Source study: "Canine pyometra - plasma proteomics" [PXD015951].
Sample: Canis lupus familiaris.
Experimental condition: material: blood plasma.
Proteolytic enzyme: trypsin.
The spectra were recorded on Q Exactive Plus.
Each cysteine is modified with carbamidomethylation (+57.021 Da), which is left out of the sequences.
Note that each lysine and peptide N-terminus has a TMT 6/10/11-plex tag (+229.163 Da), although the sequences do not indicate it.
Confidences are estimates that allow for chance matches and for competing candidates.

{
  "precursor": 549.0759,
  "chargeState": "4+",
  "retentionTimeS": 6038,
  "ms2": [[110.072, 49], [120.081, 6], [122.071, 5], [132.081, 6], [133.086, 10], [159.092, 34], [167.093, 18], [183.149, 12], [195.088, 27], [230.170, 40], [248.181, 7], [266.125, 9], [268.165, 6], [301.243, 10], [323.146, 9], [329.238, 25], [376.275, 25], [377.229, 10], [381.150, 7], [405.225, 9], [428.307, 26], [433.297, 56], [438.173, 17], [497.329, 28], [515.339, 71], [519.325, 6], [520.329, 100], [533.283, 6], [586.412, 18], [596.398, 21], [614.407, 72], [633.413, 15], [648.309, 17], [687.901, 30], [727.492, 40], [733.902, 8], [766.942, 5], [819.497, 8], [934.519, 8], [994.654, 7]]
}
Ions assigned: 110.07 is imm. H, 159.09 is imm. W, 167.09 is internal-GH-CO, 195.09 is internal-GH, 230.17 is intact tag, 266.13 is internal-HQ, 268.17 is internal-PIG, 301.24 is a1, 323.15 is internal-GHQ, 329.24 is b1, 376.28 is y1, 381.15 is internal-HQD, 405.23 is internal-PIGH, 428.31 is b2, 433.30 is y2, 438.17 is internal-GHQD, 497.33 is b3-H2O, 515.34 is b3, 520.33 is y3, 533.28 is internal-PIGHQ, 586.41 is a4, 596.40 is b4-H2O, 614.41 is b4, 633.41 is y4, 648.31 is internal-PIGHQD, 687.90 is b11^2, 727.49 is b5, 733.90 is y11^2, 819.50 is y5, 934.52 is y6, 994.65 is b8
Peptide call: VVSVLPIGHQDWLSGK
Estimated confidence: 99%
Modified residues: only the fixed ones; Bond coverage: 12 of 15; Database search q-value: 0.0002; Measured neutral mass: 2192.274 Da